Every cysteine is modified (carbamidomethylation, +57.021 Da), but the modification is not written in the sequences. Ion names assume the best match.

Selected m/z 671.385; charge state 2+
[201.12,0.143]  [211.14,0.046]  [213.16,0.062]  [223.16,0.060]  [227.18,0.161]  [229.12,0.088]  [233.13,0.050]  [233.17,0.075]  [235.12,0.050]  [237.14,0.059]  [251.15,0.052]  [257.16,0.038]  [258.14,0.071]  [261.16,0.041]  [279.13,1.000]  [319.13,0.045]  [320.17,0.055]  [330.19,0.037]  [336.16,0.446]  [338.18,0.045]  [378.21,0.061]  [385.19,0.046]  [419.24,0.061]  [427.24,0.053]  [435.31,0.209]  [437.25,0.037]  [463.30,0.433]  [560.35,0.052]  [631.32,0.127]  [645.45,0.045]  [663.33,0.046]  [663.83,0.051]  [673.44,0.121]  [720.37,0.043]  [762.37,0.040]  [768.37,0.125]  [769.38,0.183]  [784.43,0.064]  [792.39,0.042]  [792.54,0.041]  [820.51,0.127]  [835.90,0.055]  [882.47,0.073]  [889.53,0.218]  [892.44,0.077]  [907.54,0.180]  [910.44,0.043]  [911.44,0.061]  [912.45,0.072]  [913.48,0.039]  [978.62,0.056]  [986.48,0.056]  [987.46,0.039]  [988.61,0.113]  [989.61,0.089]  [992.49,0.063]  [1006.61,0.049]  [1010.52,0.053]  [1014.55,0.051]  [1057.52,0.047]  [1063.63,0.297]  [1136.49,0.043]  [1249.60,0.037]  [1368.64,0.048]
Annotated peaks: y2 +PY at 279.13; y3 +G at 336.16; b2 +LV at 213.16; b4 +IH at 463.30; b6 +PL at 673.44; b7 +F at 820.51; b8 +S at 907.54; b9 +V at 1006.61; b10 +G at 1063.63; b8-H2O at 889.53; a4 at 435.31; a6 at 645.45; a9 at 978.62; int. PL at 211.14; int. IH-CO at 223.16; int. LF-CO at 233.17; int. HP at 235.12; int. IH at 251.15; int. LF at 261.16
Potential peptides:
- LVIHPLFSVGPY: 99%
Modifications: none | Elemental formula: C67H100N14O15 | Explained intensity: 55% | Bonds covered: 7 of 11 | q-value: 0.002 | Residues whose order the peaks leave open: L1-V2, I3-H4, P5-L6, P11-Y12

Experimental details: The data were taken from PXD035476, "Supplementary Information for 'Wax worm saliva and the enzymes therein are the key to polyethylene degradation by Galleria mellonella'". The origin of the sample is Galleria mellonella. Enzyme: trypsin. These spectra were measured on Q Exactive HF.